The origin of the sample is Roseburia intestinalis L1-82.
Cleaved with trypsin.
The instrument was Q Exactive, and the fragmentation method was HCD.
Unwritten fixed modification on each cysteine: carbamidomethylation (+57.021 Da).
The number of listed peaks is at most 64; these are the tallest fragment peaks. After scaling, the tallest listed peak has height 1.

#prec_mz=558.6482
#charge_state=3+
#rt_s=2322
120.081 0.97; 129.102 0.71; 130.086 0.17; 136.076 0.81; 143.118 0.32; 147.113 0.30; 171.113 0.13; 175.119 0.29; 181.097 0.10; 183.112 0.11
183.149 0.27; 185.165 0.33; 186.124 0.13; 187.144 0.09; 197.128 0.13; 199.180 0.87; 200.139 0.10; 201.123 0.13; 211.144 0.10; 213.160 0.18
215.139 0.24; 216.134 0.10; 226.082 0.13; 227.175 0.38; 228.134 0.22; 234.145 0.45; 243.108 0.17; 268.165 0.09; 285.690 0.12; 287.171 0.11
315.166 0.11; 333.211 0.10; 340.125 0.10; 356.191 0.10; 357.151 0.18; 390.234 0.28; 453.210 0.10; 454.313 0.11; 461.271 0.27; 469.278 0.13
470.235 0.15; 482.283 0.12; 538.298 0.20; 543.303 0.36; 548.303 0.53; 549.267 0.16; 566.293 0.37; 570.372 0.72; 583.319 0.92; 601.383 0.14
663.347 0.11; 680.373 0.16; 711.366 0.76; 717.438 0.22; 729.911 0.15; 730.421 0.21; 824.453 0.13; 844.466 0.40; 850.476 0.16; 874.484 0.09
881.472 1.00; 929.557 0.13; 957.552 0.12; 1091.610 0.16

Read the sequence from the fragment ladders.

The precursor sits at m/z 558.6482 with charge 3+, so the neutral mass is 1672.923 Da.

y ladder from the C-terminus, baseline water + proton = 19.018:
y1 147.113: +128.095 = K
y2 234.145: +87.032 = S
y3 333.211: +99.066 = V
y4 390.234: +57.023 = G
y5 461.271: +71.037 = A
y6 548.303: +87.032 = S
y7 711.366: +163.063 = Y
y8 824.453: +113.087 = L/I
y9 881.472: +57.019 = G
y11 1091.610: +210.138 = possibly L/I + P (order not shown)
Whole peptide (MH+) minus the last y ion: 582.32 = an unassigned stretch

With a proton (1.007) as the starting point, the b ladder from the N-terminus reads:
b2 227.175: +226.168 = perhaps L/I + L/I
b? 469.278: +242.103 = possibly N + Q (order not shown)
b? 583.319: +114.041 = N
b? 680.373: +97.054 = P
b? 850.476: +170.103 = possibly A + V, or G + L/I (order not shown)

Joining the ladders at b 680.373 and y 881.472: 113.09 = L/I

What the steps support is [226.168 Da][242.103 Da]NPLGLYSAGVSK; they leave the rest open. L stands for leucine or isoleucine, which have the same mass.

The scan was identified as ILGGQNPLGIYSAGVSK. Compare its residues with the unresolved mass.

IL accounts for the 226.168 gap (calc. 226.168).
GGQ accounts for the 242.103 gap (calc. 242.102).
Whole peptide: calculated 1672.915 Da, measured 1672.923.

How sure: 99%
Assignments:
- y1-H2O, 129.102
- y1-NH3, 130.086
- Y immonium, 136.076
- int LG-CO, 143.118
- y1, 147.113
- int LG, 171.113
- int PL-CO, 183.149
- a2, 199.180
- int PL, 211.144
- y2-H2O, 216.134
- b2, 227.175
- int LGG, 228.134
- y2, 234.145
- int QN, 243.108
- int PLG, 268.165
- int SAGV, 315.166
- y3, 333.211
- y7++, 356.191
- int GGQN, 357.151
- y4, 390.234
- y5, 461.271
- b5, 469.278
- y6, 548.303
- b6-NH3, 566.293
- b6, 583.319
- b7-NH3, 663.347
- b7, 680.373
- y7, 711.366
- y8, 824.453
- b9, 850.476
- y9, 881.472
- y11, 1091.610